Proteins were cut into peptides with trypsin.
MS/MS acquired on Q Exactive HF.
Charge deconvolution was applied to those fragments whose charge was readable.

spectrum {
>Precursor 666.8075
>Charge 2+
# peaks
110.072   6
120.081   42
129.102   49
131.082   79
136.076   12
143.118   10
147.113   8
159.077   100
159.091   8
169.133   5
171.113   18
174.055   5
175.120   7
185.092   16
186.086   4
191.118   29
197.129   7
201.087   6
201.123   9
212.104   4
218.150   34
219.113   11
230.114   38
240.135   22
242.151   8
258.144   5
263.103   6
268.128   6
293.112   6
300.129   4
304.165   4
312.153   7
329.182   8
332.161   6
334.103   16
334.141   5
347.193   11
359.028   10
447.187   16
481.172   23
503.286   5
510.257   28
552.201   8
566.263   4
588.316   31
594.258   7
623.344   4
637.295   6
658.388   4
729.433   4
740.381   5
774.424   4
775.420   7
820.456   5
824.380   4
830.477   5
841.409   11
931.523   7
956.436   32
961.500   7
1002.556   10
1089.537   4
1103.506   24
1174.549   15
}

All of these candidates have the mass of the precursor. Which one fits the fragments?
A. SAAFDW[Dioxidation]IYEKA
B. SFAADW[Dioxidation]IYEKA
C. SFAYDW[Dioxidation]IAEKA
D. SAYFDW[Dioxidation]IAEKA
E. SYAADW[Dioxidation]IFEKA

Answer A: SAAFDW[Dioxidation]IYEKA. b and y ions matched to peaks: 10 for A, 6 for B, 2 for C, 4 for D and 2 for E.

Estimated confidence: 90%
Peak assignments: 120.08 is imm F | 131.08 is a2 | 136.08 is imm Y | 159.08 is b2 | 159.09 is imm W | 191.12 is int. AF-28 | 201.12 is y2-17 | 212.10 is b3-18 | 218.15 is y2 | 219.11 is int. AF | 230.11 is b3 | 240.14 is int. EK-18 | 258.14 is int. EK | 263.10 is int. FD | 293.11 is int. YE | 304.17 is int. W[Dioxidation]I-28 | 329.18 is y3-18 | 332.16 is int. W[Dioxidation]I | 334.10 is int. DW[Dioxidation] | 334.14 is int. AFD | 347.19 is y3 | 447.19 is int. DW[Dioxidation]I | 481.17 is int. FDW[Dioxidation] | 510.26 is y4 | 594.26 is int. FDW[Dioxidation]I | 623.34 is y5 | 824.38 is y6-17 | 841.41 is y6 | 956.44 is y7 | 1103.51 is y8 | 1174.55 is y9